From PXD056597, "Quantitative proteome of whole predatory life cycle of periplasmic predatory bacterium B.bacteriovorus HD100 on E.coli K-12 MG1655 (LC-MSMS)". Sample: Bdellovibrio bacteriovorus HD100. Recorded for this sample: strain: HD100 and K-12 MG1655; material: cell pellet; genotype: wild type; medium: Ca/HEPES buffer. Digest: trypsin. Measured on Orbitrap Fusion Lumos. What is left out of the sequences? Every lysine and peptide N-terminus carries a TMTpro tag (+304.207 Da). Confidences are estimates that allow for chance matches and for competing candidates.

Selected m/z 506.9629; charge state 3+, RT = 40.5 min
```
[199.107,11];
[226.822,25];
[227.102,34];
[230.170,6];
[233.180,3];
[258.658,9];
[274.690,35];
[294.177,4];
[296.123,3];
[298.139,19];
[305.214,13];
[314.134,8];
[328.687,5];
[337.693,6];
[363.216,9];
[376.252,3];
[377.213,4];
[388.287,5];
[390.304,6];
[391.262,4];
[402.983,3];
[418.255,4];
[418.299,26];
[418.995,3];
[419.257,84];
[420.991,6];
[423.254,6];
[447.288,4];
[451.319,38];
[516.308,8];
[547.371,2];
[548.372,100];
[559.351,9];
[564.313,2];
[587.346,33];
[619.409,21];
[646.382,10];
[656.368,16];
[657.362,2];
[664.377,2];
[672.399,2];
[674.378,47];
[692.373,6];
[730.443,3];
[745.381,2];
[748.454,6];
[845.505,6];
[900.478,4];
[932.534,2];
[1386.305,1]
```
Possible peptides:
1) NPASPEAPK | confident
PTMs: only the fixed ones
Bond coverage: 8 of 8
Taxon: Bdellovibrio bacteriovorus
Observed mass: 1517.867 Da
Peak assignments:
m/z 199.107: PE-CO internal
m/z 227.102: PE internal
m/z 274.690: y(2) 2+
m/z 296.123: SPE-H2O internal
m/z 298.139: PEA internal
m/z 305.214: whole tag
m/z 314.134: SPE internal
m/z 391.262: a(1)
m/z 419.257: b(1)
m/z 423.254: y(5) 2+
m/z 451.319: y(1)
m/z 516.308: b(2)
m/z 548.372: y(2)
m/z 559.351: a(3)
m/z 587.346: b(3)
m/z 619.409: y(3)
m/z 646.382: a(4)
m/z 656.368: b(4)-H2O
m/z 674.378: b(4)
m/z 730.443: y(4)-H2O
m/z 748.454: y(4)
m/z 845.505: y(5)
m/z 900.478: b(6)
m/z 932.534: y(6)